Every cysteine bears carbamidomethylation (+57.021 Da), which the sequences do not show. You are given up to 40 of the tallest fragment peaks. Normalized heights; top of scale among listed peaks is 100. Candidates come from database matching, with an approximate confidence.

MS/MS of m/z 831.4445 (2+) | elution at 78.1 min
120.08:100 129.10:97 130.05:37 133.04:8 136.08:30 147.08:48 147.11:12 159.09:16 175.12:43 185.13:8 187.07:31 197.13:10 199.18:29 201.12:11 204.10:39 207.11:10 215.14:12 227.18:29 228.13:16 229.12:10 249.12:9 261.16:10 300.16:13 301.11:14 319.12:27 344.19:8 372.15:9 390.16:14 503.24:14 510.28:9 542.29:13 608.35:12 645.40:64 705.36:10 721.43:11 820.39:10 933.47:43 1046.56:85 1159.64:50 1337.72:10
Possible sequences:
1. VGAEGKYDLLILADGQ - very high, 99%
Elemental formula: C74H120N18O25 | Precursor mass error: +4.4 ppm | Backbone bonds with an ion: 11 of 15 | Protein: MIB/HERC2 domain-containing protein (DPMN_061552, A0A9D4HJA2) | Observed mass: 1660.874 Da
Marked peaks: a2 = 129.10, b10 = 1046.56, b11 = 1159.64, y1 = 147.08, b9 = 933.47, y2 = 204.10, y1-NH3 = 130.05, y2-NH3 = 187.07, imm Y = 136.08, LL internal = 227.18, LL-CO internal = 199.18, y3 = 319.12, b3 = 228.13, y5 = 503.24, y3-H2O = 301.11, y4 = 390.16, LAD internal = 300.16, b6 = 542.29, DL-CO internal = 201.12, b8 = 820.39, b7 = 705.36, DL internal = 229.12, y4-H2O = 372.15, LA internal = 185.13

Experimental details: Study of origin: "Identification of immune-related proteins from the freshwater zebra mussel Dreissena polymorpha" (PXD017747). organism=Dreissena polymorpha. enzyme=trypsin. Instrument: Q Exactive HF.